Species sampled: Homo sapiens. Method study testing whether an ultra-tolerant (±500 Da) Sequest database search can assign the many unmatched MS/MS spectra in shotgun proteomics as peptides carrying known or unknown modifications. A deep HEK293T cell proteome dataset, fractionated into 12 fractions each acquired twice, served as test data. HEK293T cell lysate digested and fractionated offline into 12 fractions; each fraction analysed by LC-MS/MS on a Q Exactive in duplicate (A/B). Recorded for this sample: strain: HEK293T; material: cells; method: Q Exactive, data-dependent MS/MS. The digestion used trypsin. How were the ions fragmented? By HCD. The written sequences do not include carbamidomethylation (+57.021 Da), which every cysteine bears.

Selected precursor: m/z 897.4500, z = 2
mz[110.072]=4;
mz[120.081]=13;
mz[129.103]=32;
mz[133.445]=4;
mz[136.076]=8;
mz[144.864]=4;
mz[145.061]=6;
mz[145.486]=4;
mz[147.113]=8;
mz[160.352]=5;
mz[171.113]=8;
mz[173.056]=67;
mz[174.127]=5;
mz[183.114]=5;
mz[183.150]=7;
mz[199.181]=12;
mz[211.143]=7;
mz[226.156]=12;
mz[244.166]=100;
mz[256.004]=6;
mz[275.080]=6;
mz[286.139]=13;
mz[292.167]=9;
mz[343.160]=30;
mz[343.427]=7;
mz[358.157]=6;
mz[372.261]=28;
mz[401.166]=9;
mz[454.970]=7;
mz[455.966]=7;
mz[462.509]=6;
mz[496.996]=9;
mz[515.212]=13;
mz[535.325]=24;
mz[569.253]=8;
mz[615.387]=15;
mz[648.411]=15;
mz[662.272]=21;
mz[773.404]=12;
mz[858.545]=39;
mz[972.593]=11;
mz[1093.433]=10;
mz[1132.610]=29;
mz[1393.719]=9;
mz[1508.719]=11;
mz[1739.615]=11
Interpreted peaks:
y1	147.113
y2	244.166
y3	372.261
y4	535.325
y5	648.411
y7	858.545
y8	972.593
y9	1132.610
y11	1393.719
b1	173.056
b2	286.139
b3	401.166
b4	515.212
b5	662.272
y1-H2O	129.103
y2-H2O	226.156
a1	145.061
int(PI-CO)	183.150
int(PI)	211.143
int(CN)	275.080
int(YK)	292.167
int(LDN)	343.160
int(PIIYK)	615.387
immonium F	120.081
immonium Y	136.076
Proposed sequence: [Carbamyl]-ELDNFCNPIIYKPK
How sure: 0.99
Formula: C81H124N20O24S | Mass error: +2.0 ppm | Intensity explained: 78% | Organism: Homo sapiens | Order not fixed by the main ion series: P8-I9